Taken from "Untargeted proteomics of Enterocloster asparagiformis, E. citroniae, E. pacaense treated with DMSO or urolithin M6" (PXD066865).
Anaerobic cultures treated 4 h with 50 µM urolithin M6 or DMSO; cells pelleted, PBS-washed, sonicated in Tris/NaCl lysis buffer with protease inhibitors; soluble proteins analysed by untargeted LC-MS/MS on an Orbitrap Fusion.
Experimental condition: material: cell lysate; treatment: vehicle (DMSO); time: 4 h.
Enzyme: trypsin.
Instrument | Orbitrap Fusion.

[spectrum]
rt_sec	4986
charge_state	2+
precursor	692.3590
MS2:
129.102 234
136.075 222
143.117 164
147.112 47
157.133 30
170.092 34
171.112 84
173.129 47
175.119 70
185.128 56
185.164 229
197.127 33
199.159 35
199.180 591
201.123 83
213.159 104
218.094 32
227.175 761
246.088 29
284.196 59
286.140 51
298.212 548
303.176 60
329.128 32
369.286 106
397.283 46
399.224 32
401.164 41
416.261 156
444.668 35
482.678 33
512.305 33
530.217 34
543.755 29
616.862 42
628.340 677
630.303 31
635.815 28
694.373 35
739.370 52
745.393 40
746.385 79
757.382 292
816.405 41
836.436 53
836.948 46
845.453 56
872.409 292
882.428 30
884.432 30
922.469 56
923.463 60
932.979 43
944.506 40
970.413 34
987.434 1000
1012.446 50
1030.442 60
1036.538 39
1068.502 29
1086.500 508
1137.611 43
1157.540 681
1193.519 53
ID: LLAVDDEPDIQR (prob. 99%)
PTMs: none; Theoretical neutral mass: 1382.7042 Da; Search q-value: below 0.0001; Source protein: Stage 0 sporulation protein A homolog (CLOSTASPAR_06011, C0D9R1); Protein's organism: [Clostridium] asparagiforme; Neutral mass: 1382.703 Da
Fragment ions:
987.43	y_8
227.18	b_2
1157.54	y_10
628.34	y_5
199.18	a_2
298.21	b_3
1086.50	y_9
757.38	y_6
872.41	y_7
143.12	internal AV-CO
416.26	y_3
369.29	a_4
171.11	internal AV
175.12	y_1
303.18	y_2
284.20	internal LAV
185.13	internal LA
739.37	y_6-H2O
286.14	internal AVD
397.28	b_4
401.16	internal AVDD
970.41	y_8-NH3
512.31	b_5
399.22	internal LAVD
157.13	internal LA-CO
543.76	y_9(2+)
1068.50	y_9-H2O
635.82	y_11(2+)